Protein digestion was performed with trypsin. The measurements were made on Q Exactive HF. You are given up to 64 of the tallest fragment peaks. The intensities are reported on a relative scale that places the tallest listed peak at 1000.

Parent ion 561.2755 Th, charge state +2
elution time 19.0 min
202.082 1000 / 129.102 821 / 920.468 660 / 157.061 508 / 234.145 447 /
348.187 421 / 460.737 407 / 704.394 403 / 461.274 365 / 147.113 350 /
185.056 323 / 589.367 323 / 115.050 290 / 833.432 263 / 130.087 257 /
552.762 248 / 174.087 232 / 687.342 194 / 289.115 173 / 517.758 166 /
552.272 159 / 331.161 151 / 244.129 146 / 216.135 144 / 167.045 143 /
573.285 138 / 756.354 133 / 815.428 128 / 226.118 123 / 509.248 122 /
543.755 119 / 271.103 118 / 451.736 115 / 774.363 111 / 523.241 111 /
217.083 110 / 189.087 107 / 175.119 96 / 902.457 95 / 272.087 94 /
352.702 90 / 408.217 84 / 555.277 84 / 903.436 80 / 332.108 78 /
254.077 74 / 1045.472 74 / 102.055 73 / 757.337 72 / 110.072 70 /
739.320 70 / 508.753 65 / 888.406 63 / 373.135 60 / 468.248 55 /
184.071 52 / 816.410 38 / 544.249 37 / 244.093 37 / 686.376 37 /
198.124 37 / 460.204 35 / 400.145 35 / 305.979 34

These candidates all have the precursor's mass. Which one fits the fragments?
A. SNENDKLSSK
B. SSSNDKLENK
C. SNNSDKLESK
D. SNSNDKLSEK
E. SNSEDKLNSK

E fits best. A count of matched b and y ions gives 7 for A, 2 for B, 7 for C, 7 for D and 15 for E.

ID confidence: 99%
Peak labels: 202.082 [b2], 129.102 [y1-H2O], 920.468 [y8], 234.145 [y2], 348.187 [y3], 460.737 [y8^2], 704.394 [y6], 461.274 [y4], 147.113 [y1], 185.056 [b2-NH3], 589.367 [y5], 833.432 [y7], 130.087 [y1-NH3], 552.762 [p-NH3^2], 174.087 [a2], 289.115 [b3], 517.758 [y9^2], 552.272 [p-H2O^2], 331.161 [y3-NH3], 244.129 [internal DK], 216.135 [y2-H2O], 756.354 [b7-H2O], 815.428 [y7-H2O], 509.248 [y9-NH3^2], 271.103 [b3-H2O], 451.736 [y8-H2O^2], 774.363 [b7], 217.083 [internal SE], 189.087 [internal SE-CO], 902.457 [y8-H2O], 272.087 [b3-NH3], 352.702 [y6^2], 408.217 [y7-H2O^2], 903.436 [y8-NH3], 332.108 [internal SED], 102.055 [E immonium], 757.337 [b7-NH3], 508.753 [y9-H2O^2], 888.406 [b8], 184.071 [b2-H2O], 816.410 [y7-NH3], 460.204 [internal SEDK], 400.145 [b4-H2O]